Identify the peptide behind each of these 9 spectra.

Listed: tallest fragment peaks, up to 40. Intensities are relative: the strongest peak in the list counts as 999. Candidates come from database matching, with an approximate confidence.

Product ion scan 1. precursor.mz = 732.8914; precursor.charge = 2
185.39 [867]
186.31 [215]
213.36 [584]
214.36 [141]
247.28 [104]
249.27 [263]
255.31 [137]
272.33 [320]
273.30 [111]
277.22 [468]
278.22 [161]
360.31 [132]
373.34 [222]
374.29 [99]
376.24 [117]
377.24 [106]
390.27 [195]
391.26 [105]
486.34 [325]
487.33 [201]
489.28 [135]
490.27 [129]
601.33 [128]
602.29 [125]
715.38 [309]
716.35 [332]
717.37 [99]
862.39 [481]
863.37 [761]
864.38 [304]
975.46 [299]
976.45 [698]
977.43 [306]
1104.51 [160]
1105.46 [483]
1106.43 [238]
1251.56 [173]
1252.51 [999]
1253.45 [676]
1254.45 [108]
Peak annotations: 272.33 -> y2+; 373.34 -> y3+; 486.34 -> y4+; 601.33 -> y5+; 716.35 -> y6+; 863.37 -> y7+; 976.45 -> y8+; 1105.46 -> y9+; 1252.51 -> y10+; 213.36 -> b2+; 360.31 -> b3+; 489.28 -> b4+; 185.39 -> a2+; 717.37 -> y6+ isotope; 977.43 -> y8+ isotope; 1106.43 -> y9+ isotope; 1253.45 -> y10+ isotope
Candidate: IVFELFN[Deamidated]DITPR
Chance of being right: 99%
Other candidates: nothing close
PTMs: deamidation on N7
Formula: C69H105N15O20

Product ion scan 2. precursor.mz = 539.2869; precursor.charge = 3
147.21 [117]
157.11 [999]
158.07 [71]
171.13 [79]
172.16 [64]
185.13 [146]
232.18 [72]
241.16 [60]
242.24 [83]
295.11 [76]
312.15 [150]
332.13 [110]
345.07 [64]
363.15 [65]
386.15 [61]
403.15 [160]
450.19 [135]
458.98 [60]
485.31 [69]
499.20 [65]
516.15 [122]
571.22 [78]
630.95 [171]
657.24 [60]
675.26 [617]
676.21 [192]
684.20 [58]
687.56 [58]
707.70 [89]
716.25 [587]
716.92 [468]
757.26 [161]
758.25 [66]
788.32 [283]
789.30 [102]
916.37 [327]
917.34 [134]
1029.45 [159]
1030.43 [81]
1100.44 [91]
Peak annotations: 147.21 -> y1+; 363.15 -> y3+; 450.19 -> y4+; 675.26 -> y6+; 788.32 -> y7+; 916.37 -> y8+; 1029.45 -> y9+; 1100.44 -> y10+; 630.95 -> y11++; 716.25 -> y13++; 185.13 -> b2+; 242.24 -> b3+; 516.15 -> b5+; 345.07 -> y3-H2O+; 657.24 -> y6-H2O+; 499.20 -> b5-NH3+; 157.11 -> a2+; 707.70 -> y13-H2O++ or y13-NH3++; 676.21 -> y6+ isotope; 789.30 -> y7+ isotope; 917.34 -> y8+ isotope; 1030.43 -> y9+ isotope
Candidate: AIGNC[Carbamidomethyl]AIKLPQSSEK
Chance of being right: 99%
Other candidates: nothing close
PTMs: carbamidomethylation on C5
Formula: C68H118N20O23S

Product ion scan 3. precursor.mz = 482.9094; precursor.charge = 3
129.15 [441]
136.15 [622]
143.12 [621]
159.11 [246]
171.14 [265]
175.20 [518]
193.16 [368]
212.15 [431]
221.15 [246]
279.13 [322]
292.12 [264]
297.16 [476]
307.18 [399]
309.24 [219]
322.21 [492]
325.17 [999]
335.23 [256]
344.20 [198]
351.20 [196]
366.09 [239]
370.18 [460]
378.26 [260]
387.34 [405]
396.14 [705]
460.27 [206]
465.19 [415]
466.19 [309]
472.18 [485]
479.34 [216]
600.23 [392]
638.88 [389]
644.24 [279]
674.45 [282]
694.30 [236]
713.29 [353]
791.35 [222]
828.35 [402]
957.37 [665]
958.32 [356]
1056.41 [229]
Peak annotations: 175.20 -> y1+; 335.23 -> y2+; 472.18 -> y3+; 600.23 -> y4+; 713.29 -> y5+; 828.35 -> y6+; 957.37 -> y7+; 1056.41 -> y8+; 638.88 -> y10++; 674.45 -> y11++; 171.14 -> b2+; 143.12 -> a2+; 479.34 -> y7++ or b9-H2O++; 136.15 -> imm. Y; 958.32 -> y7+ isotope
Candidate: VAGYVEDIKHC[Carbamidomethyl]R
Chance of being right: 99%
Other candidates: nothing close
PTMs: carbamidomethylation on C11
Formula: C62H99N19O19S

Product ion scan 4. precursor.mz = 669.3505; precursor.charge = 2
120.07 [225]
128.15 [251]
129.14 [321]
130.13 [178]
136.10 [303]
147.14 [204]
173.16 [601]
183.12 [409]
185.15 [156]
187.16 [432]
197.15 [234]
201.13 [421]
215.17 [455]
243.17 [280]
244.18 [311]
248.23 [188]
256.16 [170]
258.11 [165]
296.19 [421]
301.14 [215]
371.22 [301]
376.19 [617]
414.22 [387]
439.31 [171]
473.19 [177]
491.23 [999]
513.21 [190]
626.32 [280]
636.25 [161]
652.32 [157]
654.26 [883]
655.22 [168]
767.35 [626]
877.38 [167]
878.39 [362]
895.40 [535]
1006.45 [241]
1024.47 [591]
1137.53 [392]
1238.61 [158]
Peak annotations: 147.14 -> y1+; 248.23 -> y2+; 376.19 -> y4+; 491.23 -> y5+; 654.26 -> y6+; 767.35 -> y7+; 895.40 -> y8+; 1024.47 -> y9+; 513.21 -> y9++; 1137.53 -> y10+; 1238.61 -> y11+; 201.13 -> b2+; 129.14 -> y1-H2O+; 301.14 -> y3-H2O+; 473.19 -> y5-H2O+; 636.25 -> y6-H2O+; 877.38 -> y8-H2O+; 439.31 -> y8-H2O++; 1006.45 -> y9-H2O+; 183.12 -> b2-H2O+; 296.19 -> b3-H2O+; 173.16 -> a2+; 136.10 -> imm. Y; 655.22 -> y6+ isotope
Candidate: VTLEQLYN[Deamidated]GATK
Chance of being right: 99%
Other candidates: nothing close
PTMs: deamidation on N8
Formula: C59H96N14O21

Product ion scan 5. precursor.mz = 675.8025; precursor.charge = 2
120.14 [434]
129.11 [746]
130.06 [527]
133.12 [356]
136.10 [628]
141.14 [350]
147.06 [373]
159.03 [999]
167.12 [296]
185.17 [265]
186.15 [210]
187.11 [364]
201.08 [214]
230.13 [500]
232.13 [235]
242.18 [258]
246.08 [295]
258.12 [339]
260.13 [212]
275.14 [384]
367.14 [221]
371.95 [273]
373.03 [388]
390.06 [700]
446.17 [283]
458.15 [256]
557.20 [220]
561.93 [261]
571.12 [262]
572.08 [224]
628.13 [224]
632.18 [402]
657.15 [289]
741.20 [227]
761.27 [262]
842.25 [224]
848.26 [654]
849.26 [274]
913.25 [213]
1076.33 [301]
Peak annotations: 147.06 -> y1+; 260.13 -> y2+; 446.17 -> y3+; 632.18 -> y5+; 761.27 -> y6+; 848.26 -> y7+; 1076.33 -> y9+; 275.14 -> b2+; 390.06 -> b3+; 129.11 -> y1-H2O+; 242.18 -> y2-H2O+; 557.20 -> y4-H2O+; 371.95 -> b3-H2O+; 373.03 -> b3-NH3+; 133.12 -> a1+; 159.03 -> imm. W; 849.26 -> y7+ isotope
Candidate: C[Carbamidomethyl]NDISEGEWIK
Chance of being right: 99%
Other candidates: nothing close
PTMs: carbamidomethylation on C1
Formula: C57H87N15O21S

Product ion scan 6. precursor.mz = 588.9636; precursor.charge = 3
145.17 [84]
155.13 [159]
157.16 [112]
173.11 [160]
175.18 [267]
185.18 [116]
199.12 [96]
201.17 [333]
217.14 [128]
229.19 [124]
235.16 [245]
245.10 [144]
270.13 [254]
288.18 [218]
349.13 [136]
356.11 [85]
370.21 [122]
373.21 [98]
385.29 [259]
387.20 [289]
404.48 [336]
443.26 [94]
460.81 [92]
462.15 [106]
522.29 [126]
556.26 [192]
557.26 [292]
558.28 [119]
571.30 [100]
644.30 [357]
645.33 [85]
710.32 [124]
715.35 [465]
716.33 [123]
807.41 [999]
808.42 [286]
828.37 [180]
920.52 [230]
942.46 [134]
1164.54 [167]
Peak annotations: 175.18 -> y1+; 288.18 -> y2+; 385.29 -> y3+; 522.29 -> y4+; 710.32 -> y6+; 807.41 -> y7+; 404.48 -> y7++; 920.52 -> y8+; 460.81 -> y8++; 1164.54 -> y10+; 173.11 -> b2+; 201.17 -> b4++; 157.16 -> y1-H2O+; 155.13 -> b2-H2O+; 373.21 -> a4+; 270.13 -> b3-H2O+ or y2-H2O+; 808.42 -> y7+ isotope
Candidate: ATDIAEN[Deamidated]ELPSTHPIR
Chance of being right: 99%
Other candidates: nothing close
PTMs: deamidation on N7
Formula: C75H121N21O28

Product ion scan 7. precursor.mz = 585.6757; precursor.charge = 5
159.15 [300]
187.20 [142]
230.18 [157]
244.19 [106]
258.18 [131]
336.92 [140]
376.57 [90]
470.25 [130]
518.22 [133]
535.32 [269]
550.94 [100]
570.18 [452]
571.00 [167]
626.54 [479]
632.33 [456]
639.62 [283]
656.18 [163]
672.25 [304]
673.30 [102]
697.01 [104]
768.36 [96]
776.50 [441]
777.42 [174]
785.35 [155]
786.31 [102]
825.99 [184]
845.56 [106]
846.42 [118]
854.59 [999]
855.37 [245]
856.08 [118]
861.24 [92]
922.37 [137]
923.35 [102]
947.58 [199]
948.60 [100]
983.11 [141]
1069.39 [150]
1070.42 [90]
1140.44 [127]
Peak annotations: 672.25 -> y5+; 785.35 -> y6+; 922.37 -> y7+; 1069.39 -> y8+; 1140.44 -> y9+; 776.50 -> y12++; 825.99 -> y13++; 550.94 -> y13+++; 854.59 -> y14++; 570.18 -> y14+++; 947.58 -> y15++; 632.33 -> y15+++; 983.11 -> y16++; 861.24 -> b7+; 768.36 -> y6-NH3+; 845.56 -> y14-H2O++; 518.22 -> y4-NH3+ or y12+++; 535.32 -> y4+ or y8++; 159.15 -> imm. W; 673.30 -> y5+ isotope; 786.31 -> y6+ isotope; 923.35 -> y7+ isotope
Candidate: IDKENC[Carbamidomethyl]TVAWGVC[Carbamidomethyl]NHAFHLHC[Carbamidomethyl]ISR
Chance of being right: 99%
Other candidates: nothing close
PTMs: carbamidomethylation on C6, carbamidomethylation on C13 and carbamidomethylation on C21
Formula: C125H190N40O36S3

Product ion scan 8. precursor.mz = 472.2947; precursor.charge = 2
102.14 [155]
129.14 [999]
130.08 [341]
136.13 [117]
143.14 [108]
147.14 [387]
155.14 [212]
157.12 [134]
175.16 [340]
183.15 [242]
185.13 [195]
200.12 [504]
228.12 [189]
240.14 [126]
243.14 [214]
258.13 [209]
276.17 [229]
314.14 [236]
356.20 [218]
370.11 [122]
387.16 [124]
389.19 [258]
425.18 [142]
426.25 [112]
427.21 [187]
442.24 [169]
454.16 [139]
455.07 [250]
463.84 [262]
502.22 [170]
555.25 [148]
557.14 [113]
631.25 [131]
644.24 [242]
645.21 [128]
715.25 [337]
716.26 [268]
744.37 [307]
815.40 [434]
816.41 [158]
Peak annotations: 147.14 -> y1+; 276.17 -> y2+; 389.19 -> y3+; 502.22 -> y4+; 631.25 -> y5+; 744.37 -> y6+; 815.40 -> y7+; 200.12 -> b2+; 442.24 -> b4+; 555.25 -> b5+; 129.14 -> y1-H2O+; 258.13 -> y2-H2O+; 183.15 -> b2-NH3+; 425.18 -> b4-NH3+; 816.41 -> y7+ isotope
Candidate: KALQ[Deamidated]IIQ[Deamidated]K
Chance of being right: 99%
Other candidates: nothing close
PTMs: deamidation on Q4 and deamidation on Q7
Formula: C43H78N10O13

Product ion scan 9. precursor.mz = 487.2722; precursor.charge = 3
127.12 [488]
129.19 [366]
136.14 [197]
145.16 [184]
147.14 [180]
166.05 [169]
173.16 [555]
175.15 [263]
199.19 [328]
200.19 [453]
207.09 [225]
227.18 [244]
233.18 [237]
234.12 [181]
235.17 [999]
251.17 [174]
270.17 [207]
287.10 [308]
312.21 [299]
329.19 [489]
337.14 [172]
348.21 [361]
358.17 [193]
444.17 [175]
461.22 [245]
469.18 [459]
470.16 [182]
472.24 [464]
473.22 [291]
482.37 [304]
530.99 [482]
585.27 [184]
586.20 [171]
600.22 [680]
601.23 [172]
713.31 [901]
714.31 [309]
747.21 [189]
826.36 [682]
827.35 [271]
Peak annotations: 175.15 -> y1+; 329.19 -> y3+; 600.22 -> y6+; 713.31 -> y7+; 826.36 -> y8+; 482.37 -> y9++; 530.99 -> y10++; 173.16 -> b2+; 287.10 -> b3+; 747.21 -> b7+; 312.21 -> y3-NH3+; 145.16 -> a2+; 601.23 -> y6+ isotope; 714.31 -> y7+ isotope; 827.35 -> y8+ isotope
Candidate: GN[Deamidated]NIPHIIIGTPGR
Chance of being right: 98%
Other candidates: nothing close
PTMs: deamidation on N2
Formula: C64H106N20O19

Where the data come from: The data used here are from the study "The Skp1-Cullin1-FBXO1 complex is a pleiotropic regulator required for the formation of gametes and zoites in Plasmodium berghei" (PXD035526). Sample organism: Plasmodium berghei anka. Fragments were measured at unit resolution, so match them within 0.5 m/z.